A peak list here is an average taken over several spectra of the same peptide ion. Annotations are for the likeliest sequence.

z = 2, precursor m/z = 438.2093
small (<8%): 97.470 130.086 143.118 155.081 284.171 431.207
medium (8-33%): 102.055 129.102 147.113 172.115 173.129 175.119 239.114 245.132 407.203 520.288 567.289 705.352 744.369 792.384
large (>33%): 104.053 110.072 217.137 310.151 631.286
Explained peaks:
| m/z | ion |
|---|---|
| 102.055 | E immonium |
| 104.053 | M immonium |
| 110.072 | H immonium |
| 129.102 | y1-H2O |
| 130.086 | y1-NH3 |
| 147.113 | y1 |
| 217.137 | a2 |
| 245.132 | b2 |
| 284.171 | y2 |
| 431.207 | y3 |
| 567.289 | y5-CH4SO |
| 631.286 | y5 |
| 744.369 | y6 |
Shortlist:
#1 MIAEM[+15.9949]HK	secure
Calculated mass: 874.4041 Da
Explained intensity: 65%
Source protein: Cysteine--tRNA ligase (cysS, P21888)
Position in protein: 92-98

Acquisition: Organism: Escherichia coli. Fragmentation | HCD.